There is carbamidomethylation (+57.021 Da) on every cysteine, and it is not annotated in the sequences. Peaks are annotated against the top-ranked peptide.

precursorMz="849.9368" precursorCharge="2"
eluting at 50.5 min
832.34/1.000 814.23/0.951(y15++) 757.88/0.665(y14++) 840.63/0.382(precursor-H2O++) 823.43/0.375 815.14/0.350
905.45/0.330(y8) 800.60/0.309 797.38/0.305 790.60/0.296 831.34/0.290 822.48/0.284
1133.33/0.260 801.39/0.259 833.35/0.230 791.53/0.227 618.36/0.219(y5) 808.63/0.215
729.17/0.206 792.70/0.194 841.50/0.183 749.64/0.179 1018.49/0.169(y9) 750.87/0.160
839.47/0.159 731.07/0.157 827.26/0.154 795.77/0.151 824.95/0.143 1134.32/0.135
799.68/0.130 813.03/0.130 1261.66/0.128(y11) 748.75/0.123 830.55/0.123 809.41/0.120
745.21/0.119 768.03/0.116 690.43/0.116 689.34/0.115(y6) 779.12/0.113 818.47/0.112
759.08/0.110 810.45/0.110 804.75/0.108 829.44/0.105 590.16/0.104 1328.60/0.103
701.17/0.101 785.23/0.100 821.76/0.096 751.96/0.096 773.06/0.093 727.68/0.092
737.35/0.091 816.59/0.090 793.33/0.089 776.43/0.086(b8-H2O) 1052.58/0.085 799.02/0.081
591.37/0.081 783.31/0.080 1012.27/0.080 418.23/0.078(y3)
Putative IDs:
  ALGPVQDIDTATVNER: almost certain, 99%
Formula: C71H119N21O27
Calculated monoisotopic mass: 1697.8584 Da
Precursor error: +0.4 ppm
Explained intensity: 25%
Bond coverage: 8 of 15
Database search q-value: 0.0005
Measured neutral mass: 1697.859 Da

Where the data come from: Protease for the digest: trypsin. The data were collected using CID fragmentation. Fragment tolerance: 0.5 m/z.